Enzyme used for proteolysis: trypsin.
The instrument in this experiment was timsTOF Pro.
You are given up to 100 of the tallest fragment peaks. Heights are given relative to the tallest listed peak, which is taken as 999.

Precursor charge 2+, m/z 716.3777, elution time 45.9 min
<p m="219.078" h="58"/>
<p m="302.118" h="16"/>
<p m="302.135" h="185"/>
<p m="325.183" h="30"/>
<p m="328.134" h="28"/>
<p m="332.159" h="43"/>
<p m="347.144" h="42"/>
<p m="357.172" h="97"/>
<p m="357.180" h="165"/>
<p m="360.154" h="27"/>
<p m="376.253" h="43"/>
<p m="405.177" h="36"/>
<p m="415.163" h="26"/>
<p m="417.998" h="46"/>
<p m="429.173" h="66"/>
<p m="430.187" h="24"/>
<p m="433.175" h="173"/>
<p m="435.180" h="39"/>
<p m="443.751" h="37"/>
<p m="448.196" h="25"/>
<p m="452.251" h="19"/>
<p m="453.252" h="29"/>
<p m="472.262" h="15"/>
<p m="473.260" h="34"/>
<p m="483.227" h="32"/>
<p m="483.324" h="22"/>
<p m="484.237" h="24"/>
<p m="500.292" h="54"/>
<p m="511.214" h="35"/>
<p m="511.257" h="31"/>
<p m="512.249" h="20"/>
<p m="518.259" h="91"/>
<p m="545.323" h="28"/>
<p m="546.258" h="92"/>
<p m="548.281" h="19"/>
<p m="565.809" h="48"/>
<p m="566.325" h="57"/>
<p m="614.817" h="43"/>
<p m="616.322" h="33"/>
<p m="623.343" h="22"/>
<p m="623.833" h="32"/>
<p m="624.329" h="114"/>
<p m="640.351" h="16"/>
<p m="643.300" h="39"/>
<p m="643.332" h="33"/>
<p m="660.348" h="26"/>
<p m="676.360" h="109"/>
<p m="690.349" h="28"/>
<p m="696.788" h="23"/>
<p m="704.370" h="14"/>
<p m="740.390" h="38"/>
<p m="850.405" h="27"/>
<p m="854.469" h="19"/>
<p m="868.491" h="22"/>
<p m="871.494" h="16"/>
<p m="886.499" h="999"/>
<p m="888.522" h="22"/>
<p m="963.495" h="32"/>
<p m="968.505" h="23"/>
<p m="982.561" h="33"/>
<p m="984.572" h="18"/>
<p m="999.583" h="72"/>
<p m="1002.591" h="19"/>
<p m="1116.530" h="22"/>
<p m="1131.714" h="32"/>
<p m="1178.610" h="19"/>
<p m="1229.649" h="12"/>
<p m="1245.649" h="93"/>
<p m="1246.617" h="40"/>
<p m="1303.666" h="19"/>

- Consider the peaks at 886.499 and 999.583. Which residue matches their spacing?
  The residue matching the gap of 113.084 is leucine or isoleucine (L/I), residue mass 113.084.

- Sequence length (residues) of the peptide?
  It contains 13 residues.

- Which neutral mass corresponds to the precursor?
  Applying (m/z − 1.00728) × 2 yields 1430.741 Da.

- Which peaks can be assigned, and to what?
  376.253 y3, 676.360 y6, 886.499 y8, 443.751 y8++, 999.583 y9, 500.292 y9++, 565.809 y10++, 1245.649 y11, 302.135 b3, 433.175 b4, 546.258 b5, 643.300 b6, 643.332 b12++, 868.491 y8-H2O, 982.561 y9-NH3, 614.817 y11-NH3++, 415.163 b4-H2O, 405.177 a4, 518.259 a5, 325.183 PLN internal

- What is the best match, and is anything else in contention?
  SVDMLPLNADKTK, probability 0.99

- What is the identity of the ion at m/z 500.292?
  The peak at m/z 500.292 belongs to y9++, i.e. the last 9 residues (LPLNADKTK), charge 2+.

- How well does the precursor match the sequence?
  The calculated m/z comes out at 716.3792, for an error of -2.1 ppm.

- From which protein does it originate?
  Putative hemolysin (SAMN05444388_103410, A0A1M5LBY7), residues 203 to 215.